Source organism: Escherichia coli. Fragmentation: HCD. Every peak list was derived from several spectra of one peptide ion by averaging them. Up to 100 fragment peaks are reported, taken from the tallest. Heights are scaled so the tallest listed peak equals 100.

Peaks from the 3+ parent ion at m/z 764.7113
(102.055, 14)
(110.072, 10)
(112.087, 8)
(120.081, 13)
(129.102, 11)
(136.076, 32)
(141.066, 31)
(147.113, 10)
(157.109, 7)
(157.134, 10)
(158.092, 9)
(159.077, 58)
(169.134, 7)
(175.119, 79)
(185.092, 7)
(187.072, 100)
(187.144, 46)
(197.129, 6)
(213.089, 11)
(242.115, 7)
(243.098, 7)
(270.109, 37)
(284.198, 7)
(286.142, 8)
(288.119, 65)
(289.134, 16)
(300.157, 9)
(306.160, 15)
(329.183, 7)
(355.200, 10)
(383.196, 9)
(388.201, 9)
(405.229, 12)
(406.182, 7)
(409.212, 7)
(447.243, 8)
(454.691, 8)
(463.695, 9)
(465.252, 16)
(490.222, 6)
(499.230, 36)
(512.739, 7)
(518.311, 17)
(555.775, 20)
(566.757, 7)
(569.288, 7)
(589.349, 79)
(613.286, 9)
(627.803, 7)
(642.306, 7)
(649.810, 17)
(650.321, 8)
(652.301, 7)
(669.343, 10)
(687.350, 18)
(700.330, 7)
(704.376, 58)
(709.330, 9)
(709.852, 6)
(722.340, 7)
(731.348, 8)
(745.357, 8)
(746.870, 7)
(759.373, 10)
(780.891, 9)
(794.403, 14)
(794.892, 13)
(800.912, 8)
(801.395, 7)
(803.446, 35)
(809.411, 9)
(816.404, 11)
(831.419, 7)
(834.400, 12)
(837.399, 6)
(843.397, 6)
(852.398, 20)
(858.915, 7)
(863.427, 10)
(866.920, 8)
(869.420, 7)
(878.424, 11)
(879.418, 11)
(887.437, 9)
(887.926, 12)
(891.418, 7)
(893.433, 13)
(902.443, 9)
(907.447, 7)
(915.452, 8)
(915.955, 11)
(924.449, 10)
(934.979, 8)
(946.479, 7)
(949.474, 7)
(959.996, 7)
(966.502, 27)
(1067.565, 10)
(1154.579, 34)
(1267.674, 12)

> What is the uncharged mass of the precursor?
Result 2291.112 Da; calc: (m/z − 1.00728) × 3.

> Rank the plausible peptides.
GETLADTISVISTYVDAIVMR and a potassium ion in place of a proton (+37.956 Da), position not fixed by the fragments [near certain, 99%]

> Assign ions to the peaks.
| m/z | ion |
|---|---|
| 175.119 | y1 +R |
| 306.160 | y2 +M |
| 405.229 | y3 +V |
| 518.311 | y4 +I |
| 589.349 | y5 +A |
| 704.376 | y6 +D |
| 803.446 | y7 +V |
| 966.502 | y8 +Y |
| 1067.565 | y9 +T |
| 1154.579 | y10 +S |
| 1267.674 | y11 +I |
| 187.072 | b2 +GE |
| 288.119 | b3 +T |
| 157.109 | y1-H2O |
| 158.092 | y1-NH3 |
| 289.134 | y2-NH3 |
| 388.201 | y3-NH3 |
| 687.350 | y6-NH3 |
| 949.474 | y8-NH3 |
| 569.288 | y10-NH3^2 |
| 902.443 | y16-NH3^2 |
| 270.109 | b3-H2O |
| 383.196 | b4-H2O |
| 159.077 | a2 |
| 284.198 | internal AIV |
| 286.142 | internal VDA |
| 300.157 | internal DAI |
| 102.055 | imm. E |
| 112.087 | imm. R-NH3 |
| 136.076 | imm. Y |

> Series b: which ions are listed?
b2 and b3.